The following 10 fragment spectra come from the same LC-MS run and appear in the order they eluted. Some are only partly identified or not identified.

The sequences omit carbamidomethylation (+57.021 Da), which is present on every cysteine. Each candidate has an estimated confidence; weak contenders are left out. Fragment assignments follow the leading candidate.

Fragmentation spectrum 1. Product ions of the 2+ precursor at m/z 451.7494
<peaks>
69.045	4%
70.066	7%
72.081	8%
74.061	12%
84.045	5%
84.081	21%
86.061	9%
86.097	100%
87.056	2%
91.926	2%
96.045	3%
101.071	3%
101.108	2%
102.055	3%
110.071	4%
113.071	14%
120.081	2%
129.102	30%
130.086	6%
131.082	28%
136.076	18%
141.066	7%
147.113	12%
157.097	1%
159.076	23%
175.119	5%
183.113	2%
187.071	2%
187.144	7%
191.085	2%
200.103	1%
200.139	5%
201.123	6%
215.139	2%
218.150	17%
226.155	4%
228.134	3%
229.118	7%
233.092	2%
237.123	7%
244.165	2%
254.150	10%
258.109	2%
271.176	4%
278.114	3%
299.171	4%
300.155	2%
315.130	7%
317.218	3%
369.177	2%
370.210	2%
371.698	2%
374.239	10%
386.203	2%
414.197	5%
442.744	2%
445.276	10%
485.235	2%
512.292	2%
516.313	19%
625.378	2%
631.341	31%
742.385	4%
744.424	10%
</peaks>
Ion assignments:
| m/z | ion |
|---|---|
| 147.113 | y(1) +K |
| 218.150 | y(2) +A |
| 317.218 | y(3) +V |
| 374.239 | y(4) +G |
| 445.276 | y(5) +A |
| 516.313 | y(6) +A |
| 631.341 | y(7) +D |
| 744.424 | y(8) +L |
| 159.076 | b(2) +GT |
| 129.102 | y(1)-18 |
| 130.086 | y(1)-17 |
| 200.139 | y(2)-18 |
| 201.123 | y(2)-17 |
| 141.066 | b(2)-18 |
| 254.150 | b(3)-18 |
| 369.177 | b(4)-18 |
| 131.082 | a(2) |
| 244.165 | a(3) |
| 442.744 | p-18^2 |
| 157.097 | internal GV |
| 187.071 | internal DA |
| 187.144 | internal TL-28 |
| 200.103 | internal AAG |
| 215.139 | internal TL |
| 228.134 | internal AGV |
| 229.118 | internal LD |
| 258.109 | internal DAA |
| 299.171 | internal AAGV |
| 300.155 | internal LDA |
| 315.130 | internal DAAG |
| 72.081 | Imm-V |
| 74.061 | Imm-T |
| 84.081 | Imm-K-17 |
| 86.097 | Imm-L/I |
| 101.108 | Imm-K |
Sequence: GTLDAAGVAK (secure, 99%)
PTMs: none
Chemical formula: C38H67N11O14
Calculated monoisotopic mass: 901.4869 Da
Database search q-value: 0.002
Taxon: Acetivibrio thermocellus

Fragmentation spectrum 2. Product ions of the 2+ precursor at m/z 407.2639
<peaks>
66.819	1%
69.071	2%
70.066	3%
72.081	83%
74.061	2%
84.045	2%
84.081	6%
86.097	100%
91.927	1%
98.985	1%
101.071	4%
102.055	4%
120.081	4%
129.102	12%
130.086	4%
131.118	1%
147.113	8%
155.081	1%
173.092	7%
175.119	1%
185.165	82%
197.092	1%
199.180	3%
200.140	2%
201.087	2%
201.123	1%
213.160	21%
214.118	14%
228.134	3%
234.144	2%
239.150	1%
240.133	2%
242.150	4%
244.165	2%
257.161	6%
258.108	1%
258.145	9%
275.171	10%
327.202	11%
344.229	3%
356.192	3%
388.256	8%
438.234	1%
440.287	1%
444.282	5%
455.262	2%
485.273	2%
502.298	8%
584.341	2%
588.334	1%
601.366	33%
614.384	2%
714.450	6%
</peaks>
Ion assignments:
| m/z | ion |
|---|---|
| 147.113 | y(1) +K |
| 275.171 | y(2) +Q |
| 388.256 | y(3) +L |
| 502.298 | y(4) +N |
| 601.366 | y(5) +V |
| 714.450 | y(6) +I |
| 213.160 | b(2) +VI |
| 129.102 | y(1)-18 |
| 130.086 | y(1)-17 |
| 257.161 | y(2)-18 |
| 258.145 | y(2)-17 |
| 485.273 | y(4)-17 |
| 584.341 | y(5)-17 |
| 185.165 | a(2) |
| 200.140 | internal NL-28 |
| 214.118 | internal VN |
| 228.134 | internal NL |
| 242.150 | internal LQ |
| 327.202 | internal IVN |
| 356.192 | internal NLQ |
| 440.287 | internal IVNL |
| 455.262 | internal VNLQ |
| 72.081 | Imm-V |
| 84.045 | Imm-Q-17 |
| 84.081 | Imm-K-17 |
| 86.097 | Imm-L/I |
| 101.071 | Imm-Q |
Sequence: VIVNLQK (probable, 95%)
PTMs: none
Chemical formula: C37H68N10O10
Calculated monoisotopic mass: 812.5120 Da

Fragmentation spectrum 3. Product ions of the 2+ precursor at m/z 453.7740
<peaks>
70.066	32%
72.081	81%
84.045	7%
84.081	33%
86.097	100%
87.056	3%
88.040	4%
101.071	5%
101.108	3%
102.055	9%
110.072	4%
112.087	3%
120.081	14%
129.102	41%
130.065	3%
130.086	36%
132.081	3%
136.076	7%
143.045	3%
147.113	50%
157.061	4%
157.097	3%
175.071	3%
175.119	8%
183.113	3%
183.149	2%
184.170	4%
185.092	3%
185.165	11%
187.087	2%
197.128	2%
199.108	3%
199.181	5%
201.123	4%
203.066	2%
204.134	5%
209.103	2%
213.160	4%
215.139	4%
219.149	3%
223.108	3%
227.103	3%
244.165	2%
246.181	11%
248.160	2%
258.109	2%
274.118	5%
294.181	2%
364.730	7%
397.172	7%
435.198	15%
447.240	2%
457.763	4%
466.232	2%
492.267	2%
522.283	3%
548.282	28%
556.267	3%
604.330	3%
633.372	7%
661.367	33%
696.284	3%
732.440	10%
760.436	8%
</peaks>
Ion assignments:
| m/z | ion |
|---|---|
| 147.113 | y(1) +K |
| 246.181 | y(2) +V |
| 435.198 | b(3) +RYD |
| 548.282 | b(4) +L |
| 661.367 | b(5) +L |
| 760.436 | b(6) +V |
| 129.102 | y(1)-18 |
| 130.086 | y(1)-17 |
| 633.372 | a(5) |
| 732.440 | a(6) |
| 185.165 | internal LV-28 |
| 213.160 | internal LV |
| 72.081 | Imm-V |
| 84.081 | Imm-K-17 |
| 86.097 | Imm-L/I |
| 88.040 | Imm-D |
| 101.108 | Imm-K |
| 112.087 | Imm-R-17 |
| 136.076 | Imm-Y |
Sequence: RYDLLVK (uncertain, 40%) or other (uncertain, 60%)

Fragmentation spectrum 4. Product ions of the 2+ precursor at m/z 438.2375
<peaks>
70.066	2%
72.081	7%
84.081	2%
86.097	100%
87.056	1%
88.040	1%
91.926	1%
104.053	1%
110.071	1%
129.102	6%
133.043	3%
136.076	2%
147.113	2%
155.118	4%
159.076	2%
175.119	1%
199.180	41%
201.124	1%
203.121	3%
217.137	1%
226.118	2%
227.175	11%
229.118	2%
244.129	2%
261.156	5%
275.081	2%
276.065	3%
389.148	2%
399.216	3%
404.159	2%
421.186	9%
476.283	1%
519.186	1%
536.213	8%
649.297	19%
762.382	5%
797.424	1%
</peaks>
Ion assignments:
| m/z | ion |
|---|---|
| 147.113 | y(1) +K |
| 261.156 | y(2) +N |
| 421.186 | y(3) +C |
| 536.213 | y(4) +D |
| 649.297 | y(5) +L |
| 762.382 | y(6) +L |
| 227.175 | b(2) +LL |
| 129.102 | y(1)-18 |
| 244.129 | y(2)-17 |
| 404.159 | y(3)-17 |
| 519.186 | y(4)-17 |
| 199.180 | a(2) |
| 201.124 | internal LD-28 |
| 229.118 | internal LD |
| 275.081 | internal CN |
| 276.065 | internal DC |
| 389.148 | internal LDC |
| 84.081 | Imm-K-17 |
| 86.097 | Imm-L/I |
| 87.056 | Imm-N |
| 88.040 | Imm-D |
| 133.043 | Imm-C(cam) |
Sequence: LLLDCNK (secure, 98%)
PTMs: only the fixed ones
Chemical formula: C37H66N10O12S
Calculated monoisotopic mass: 874.4582 Da
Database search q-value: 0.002
Taxon: Acetivibrio thermocellus

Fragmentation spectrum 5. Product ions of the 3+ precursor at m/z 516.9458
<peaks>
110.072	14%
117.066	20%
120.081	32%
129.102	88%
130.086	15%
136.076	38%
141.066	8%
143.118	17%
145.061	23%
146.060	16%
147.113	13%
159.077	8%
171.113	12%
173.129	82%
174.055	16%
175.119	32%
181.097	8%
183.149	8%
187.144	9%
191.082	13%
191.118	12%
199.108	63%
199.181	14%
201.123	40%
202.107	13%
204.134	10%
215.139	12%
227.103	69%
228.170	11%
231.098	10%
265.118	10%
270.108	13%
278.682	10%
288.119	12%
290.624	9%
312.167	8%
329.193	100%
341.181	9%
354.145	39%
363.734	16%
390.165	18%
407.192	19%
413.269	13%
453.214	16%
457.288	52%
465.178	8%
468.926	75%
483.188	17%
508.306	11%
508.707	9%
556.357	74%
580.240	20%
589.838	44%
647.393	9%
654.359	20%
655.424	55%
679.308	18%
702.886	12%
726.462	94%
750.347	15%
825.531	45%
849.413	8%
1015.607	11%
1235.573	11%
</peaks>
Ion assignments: none
Sequence: none found

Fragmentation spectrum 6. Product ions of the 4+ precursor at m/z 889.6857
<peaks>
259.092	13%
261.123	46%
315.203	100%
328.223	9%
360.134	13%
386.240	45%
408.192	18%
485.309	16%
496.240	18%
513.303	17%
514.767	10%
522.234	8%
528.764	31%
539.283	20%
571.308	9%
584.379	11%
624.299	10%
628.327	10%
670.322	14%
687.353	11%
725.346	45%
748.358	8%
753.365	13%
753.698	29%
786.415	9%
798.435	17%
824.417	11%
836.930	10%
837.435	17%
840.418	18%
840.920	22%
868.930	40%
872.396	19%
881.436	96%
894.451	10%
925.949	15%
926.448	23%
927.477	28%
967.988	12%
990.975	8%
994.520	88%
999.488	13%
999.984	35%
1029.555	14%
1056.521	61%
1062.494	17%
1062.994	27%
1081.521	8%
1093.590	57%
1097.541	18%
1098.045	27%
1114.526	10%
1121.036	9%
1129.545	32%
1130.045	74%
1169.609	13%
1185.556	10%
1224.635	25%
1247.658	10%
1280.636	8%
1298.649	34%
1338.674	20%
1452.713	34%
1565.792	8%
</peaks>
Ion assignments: none
Sequence: not identified

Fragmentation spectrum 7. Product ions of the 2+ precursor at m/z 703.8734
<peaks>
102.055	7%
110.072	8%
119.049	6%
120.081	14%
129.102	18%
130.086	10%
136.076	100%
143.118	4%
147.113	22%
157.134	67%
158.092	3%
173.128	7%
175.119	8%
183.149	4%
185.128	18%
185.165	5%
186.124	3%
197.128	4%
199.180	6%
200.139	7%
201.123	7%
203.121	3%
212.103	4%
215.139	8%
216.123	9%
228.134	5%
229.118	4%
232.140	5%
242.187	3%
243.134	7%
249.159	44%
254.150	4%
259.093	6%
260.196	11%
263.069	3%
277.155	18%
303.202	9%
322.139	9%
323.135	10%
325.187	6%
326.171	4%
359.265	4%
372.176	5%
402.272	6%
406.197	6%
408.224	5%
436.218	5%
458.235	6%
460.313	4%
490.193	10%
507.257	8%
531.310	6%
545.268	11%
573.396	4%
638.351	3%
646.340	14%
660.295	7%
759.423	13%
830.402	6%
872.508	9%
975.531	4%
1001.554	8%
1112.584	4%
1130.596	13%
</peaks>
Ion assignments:
| m/z | ion |
|---|---|
| 147.113 | y(1) +K |
| 260.196 | y(2) +L |
| 460.313 | y(4) +SI |
| 573.396 | y(5) +L |
| 243.134 | b(2) +IE |
| 129.102 | y(1)-18 |
| 130.086 | y(1)-17 |
| 242.187 | y(2)-18 |
| 872.508 | y(8)-64 |
| 215.139 | a(2) |
| 102.055 | Imm-E |
Sequence: IEDIESM[+15.9949]LSILK (outside chance, 25%) or TVAQEMIM[+15.9949]AGLVK (outside chance, 15%) or TVAQEM[+15.9949]IMAGLVK (outside chance, 10%) or other (uncertain, 50%)

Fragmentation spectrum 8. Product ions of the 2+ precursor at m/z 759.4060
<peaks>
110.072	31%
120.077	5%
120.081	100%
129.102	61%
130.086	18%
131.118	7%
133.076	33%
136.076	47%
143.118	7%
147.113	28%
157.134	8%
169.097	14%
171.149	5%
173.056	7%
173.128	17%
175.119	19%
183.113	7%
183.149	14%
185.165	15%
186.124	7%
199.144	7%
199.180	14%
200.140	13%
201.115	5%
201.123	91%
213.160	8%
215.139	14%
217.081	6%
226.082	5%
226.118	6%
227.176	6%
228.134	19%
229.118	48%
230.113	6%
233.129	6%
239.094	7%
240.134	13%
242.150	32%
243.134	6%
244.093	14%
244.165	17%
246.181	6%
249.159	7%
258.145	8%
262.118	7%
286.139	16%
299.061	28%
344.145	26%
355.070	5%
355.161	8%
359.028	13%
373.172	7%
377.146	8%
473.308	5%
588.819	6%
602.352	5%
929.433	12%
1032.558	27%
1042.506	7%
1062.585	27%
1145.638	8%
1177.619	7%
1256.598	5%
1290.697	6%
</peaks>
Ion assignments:
| m/z | ion |
|---|---|
| 147.113 | y(1) +K |
| 246.181 | y(2) +V |
| 473.308 | y(4) +NI |
| 1032.558 | y(9) |
| 1145.638 | y(10) +L |
| 229.118 | b(2) +DI |
| 286.139 | b(3) +G |
| 373.172 | b(4) +S |
| 129.102 | y(1)-18 |
| 130.086 | y(1)-17 |
| 355.161 | b(4)-18 |
| 201.123 | a(2) |
| 258.145 | a(3) |
Sequence: DIGSLSEETLNIVK (probable, 90%)
PTMs: none
Chemical formula: C65H112N16O25
Calculated monoisotopic mass: 1516.7985 Da
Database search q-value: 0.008
Taxon: Acetivibrio thermocellus

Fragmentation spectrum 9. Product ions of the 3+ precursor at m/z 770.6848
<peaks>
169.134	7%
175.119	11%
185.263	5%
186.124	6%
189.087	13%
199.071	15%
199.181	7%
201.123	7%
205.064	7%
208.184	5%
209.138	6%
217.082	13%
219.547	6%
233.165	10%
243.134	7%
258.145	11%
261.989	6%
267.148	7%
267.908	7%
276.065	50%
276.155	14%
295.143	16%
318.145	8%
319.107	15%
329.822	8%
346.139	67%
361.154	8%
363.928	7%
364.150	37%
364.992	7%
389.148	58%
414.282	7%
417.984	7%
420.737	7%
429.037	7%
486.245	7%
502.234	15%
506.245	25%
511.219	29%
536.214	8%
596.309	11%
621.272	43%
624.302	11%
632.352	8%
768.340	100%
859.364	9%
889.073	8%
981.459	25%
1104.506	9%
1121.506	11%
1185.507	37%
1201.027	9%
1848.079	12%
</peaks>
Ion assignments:
| m/z | ion |
|---|---|
| 276.155 | y(2) +EK |
| 506.245 | y(4) +TE |
| 621.272 | y(5) +D |
| 768.340 | y(6) +F |
| 981.459 | y(8) +NV |
| 1185.507 | y(10) +GM[+15.9949] |
| 217.082 | b(2) +DT |
| 364.150 | b(3) +F |
| 511.219 | b(4) +F |
| 624.302 | b(5) +I |
| 258.145 | y(2)-18 |
| 1121.506 | y(10)-64 |
| 199.071 | b(2)-18 |
| 346.139 | b(3)-18 |
| 189.087 | a(2) |
| 596.309 | a(5) |
| 205.064 | internal GM[+15.9949] |
| 267.148 | internal FF-28 |
| 276.065 | internal CD |
| 295.143 | internal FF |
| 318.145 | internal IGM[+15.9949] |
| 319.107 | internal GM[+15.9949]N |
| 361.154 | internal M[+15.9949]NV |
| 389.148 | internal ICD |
| 502.234 | internal ICDL |
| 536.214 | internal FICD |
Sequence: DTFFICDLIGM[+15.9949]NVFDTEEK (secure, 99%)
PTMs: oxidation on M11
Chemical formula: C102H152N22O35S2
Calculated monoisotopic mass: 2309.0232 Da
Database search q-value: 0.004
Taxon: Acetivibrio thermocellus

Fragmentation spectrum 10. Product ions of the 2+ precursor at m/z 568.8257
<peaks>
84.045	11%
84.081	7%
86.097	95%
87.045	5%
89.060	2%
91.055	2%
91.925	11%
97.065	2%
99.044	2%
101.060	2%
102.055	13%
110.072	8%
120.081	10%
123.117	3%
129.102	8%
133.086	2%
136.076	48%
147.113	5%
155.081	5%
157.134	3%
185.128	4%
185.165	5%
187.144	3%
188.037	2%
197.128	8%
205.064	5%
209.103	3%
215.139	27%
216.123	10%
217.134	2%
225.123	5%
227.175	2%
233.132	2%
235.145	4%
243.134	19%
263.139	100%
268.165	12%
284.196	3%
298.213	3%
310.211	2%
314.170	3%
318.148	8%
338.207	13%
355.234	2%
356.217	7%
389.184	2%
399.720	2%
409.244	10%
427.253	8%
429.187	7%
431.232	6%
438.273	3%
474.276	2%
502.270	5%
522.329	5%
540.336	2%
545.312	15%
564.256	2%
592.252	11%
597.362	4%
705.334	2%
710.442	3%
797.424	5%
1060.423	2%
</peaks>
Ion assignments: none
Sequence: none found

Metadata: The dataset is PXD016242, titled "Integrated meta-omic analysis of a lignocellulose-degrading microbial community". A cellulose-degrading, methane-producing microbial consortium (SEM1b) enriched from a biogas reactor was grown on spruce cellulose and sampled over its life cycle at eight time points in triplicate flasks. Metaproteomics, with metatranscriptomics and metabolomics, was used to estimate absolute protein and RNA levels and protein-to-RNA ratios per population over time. Conditions of this sample: organism: SEM1b microbial consortium (Ruminiclostridium thermocellum, Coprothermobacter proteolyticus, Methanothermobacter thermautotrophicus and others); material: cells from culture; medium: spruce cellulose medium; time: 13 h. The digest was prepared with trypsin. Measured on Q Exactive (HCD).